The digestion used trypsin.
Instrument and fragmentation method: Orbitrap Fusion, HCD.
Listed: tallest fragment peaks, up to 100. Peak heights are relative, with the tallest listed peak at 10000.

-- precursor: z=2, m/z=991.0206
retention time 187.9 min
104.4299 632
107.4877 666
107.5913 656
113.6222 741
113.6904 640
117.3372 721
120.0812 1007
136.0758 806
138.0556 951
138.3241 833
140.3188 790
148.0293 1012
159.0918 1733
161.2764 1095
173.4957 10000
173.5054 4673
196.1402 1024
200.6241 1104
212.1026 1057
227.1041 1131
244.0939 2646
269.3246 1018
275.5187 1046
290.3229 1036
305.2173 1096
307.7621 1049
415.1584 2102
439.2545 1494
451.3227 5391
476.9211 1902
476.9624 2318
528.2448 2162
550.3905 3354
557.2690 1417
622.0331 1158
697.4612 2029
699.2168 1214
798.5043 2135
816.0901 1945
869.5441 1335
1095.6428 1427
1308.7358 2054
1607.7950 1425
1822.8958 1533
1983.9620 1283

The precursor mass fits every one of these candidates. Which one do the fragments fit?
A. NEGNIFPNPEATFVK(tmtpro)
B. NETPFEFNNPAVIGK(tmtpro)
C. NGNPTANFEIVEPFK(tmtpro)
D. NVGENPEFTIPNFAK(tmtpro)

Answer: A

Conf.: 0.99
Peak labels:
451.3227: y1
550.3905: y2
697.4612: y3
798.5043: y4
869.5441: y5
1095.6428: y7
244.0939: b2
415.1584: b4
528.2448: b5
120.0812: immonium F
305.2173: cleaved tag